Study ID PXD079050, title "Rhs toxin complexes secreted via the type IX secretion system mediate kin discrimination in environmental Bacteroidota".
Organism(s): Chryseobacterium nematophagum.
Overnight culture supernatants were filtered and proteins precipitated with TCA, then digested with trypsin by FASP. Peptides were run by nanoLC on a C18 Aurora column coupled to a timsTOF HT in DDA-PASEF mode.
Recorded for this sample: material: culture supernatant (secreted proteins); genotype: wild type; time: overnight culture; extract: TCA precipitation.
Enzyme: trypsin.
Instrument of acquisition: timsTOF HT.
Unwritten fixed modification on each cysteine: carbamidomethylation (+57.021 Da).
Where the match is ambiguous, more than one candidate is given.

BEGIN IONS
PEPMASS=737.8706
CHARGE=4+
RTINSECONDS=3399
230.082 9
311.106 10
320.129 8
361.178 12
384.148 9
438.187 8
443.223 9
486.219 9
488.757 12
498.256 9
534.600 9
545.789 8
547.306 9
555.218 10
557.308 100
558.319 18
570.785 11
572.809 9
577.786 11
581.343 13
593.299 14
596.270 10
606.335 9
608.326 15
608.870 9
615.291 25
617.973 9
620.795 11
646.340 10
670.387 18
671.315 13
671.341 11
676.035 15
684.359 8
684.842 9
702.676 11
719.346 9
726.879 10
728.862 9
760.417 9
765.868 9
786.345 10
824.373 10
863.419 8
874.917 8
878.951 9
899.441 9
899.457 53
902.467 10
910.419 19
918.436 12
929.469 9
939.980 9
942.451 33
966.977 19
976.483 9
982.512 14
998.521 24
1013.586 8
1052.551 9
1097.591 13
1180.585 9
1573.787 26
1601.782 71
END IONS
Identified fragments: {"361.178": "y3", "557.308": "y5", "670.387": "y6", "899.457": "y8", "998.521": "y9", "1097.591": "y10", "786.345": "b6", "942.451": "b7", "570.785": "b9^2", "1601.782": "b13", "443.223": "y4-NH3", "719.346": "b12-NH3^2", "966.977": "b16-H2O^2", "1573.787": "a13", "311.106": "YM[Oxidation] internal"}
Putative peptide: AYM[Oxidation]YQIRPTISNFYSVVDNLPVGER
Probability: 90%
Chemical formula: C133H202N34O40S; Calculated monoisotopic mass: 2947.4538 Da; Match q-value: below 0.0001; Organism: Chryseobacterium nematophagum; Neutral mass: 2947.453 Da